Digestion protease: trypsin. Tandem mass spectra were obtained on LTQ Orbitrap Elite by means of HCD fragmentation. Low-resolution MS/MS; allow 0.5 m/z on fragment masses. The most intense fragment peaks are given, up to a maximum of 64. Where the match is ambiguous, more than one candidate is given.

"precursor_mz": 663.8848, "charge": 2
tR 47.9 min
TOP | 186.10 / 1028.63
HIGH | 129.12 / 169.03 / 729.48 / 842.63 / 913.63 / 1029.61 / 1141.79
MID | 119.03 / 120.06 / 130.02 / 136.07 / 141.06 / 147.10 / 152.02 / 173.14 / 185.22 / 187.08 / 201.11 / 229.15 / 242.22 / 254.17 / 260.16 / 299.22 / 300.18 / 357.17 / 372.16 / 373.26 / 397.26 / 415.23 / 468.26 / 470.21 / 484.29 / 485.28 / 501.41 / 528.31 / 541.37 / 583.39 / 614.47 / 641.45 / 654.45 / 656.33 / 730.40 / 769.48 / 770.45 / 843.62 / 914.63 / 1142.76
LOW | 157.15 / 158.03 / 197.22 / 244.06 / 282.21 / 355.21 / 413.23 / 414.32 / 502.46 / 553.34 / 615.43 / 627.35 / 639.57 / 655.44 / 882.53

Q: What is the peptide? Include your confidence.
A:
1. GQIDAIDLQLLK (98%)

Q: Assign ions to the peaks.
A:
186.10 b2
1028.63 y9
169.03 b2-NH3
1141.79 y10
729.48 y6
913.63 y8
1029.61 y9 M+1
129.12 y1-H2O
842.63 y7
614.47 y5
1142.76 y10 M+1
147.10 y1
373.26 y3
260.16 y2
730.40 y6 M+1
914.63 y8 M+1
843.62 y7 M+1
501.41 y4
485.28 b5
242.22 y2-H2O
299.22 b3
397.26 b4-NH3
484.29 y4-NH3
468.26 b5-NH3
355.21 y3-H2O
158.03 a2
615.43 y5 M+1
282.21 b3-NH3

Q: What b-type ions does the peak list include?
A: b2, b3 and b5.